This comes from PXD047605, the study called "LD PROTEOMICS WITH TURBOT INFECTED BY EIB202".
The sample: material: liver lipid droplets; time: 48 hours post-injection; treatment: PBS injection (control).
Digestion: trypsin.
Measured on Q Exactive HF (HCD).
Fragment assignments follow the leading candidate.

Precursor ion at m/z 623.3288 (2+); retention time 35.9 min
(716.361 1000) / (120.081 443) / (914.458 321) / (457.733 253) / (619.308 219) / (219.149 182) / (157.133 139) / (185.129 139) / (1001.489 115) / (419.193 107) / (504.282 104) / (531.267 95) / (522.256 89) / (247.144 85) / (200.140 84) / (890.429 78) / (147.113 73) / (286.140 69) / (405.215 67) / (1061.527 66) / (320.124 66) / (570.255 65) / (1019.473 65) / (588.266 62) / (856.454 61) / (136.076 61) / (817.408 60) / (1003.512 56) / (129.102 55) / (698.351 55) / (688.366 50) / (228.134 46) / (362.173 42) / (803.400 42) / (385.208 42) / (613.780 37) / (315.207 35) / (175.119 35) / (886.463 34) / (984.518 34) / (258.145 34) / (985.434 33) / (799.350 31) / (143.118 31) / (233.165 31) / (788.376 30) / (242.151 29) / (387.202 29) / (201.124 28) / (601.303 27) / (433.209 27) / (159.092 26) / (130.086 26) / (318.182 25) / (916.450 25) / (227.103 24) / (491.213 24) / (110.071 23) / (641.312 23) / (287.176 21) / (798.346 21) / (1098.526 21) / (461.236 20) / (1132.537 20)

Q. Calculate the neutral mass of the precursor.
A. 1244.643 Da, which is the difference m/z − 1.00728 multiplied by 2.

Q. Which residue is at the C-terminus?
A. K (lysine).

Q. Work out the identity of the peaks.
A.
mz,ion
147.113,y_1+
461.236,y_4+
688.366,y_6+
817.408,y_7+
914.458,y_8+
457.733,y_8++
1061.527,y_9+
531.267,y_9++
185.129,b_2+
129.102,y_1-H2O+
130.086,y_1-NH3+
258.145,y_2-H2O+
522.256,y_9-H2O++
157.133,a_2+
120.081,Imm-F

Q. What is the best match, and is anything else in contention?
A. ALFPENLNAEK (confidence 99%)
Likely co-fragmented peptide: VFDGIPPPYDK/2 at m/z 624.32, with b_2+ 247.144, b_3+ 362.173, b_4+ 419.193, y_5+ 619.308, y_6+ 716.361, y_8+ 886.463, y_9+ 1001.489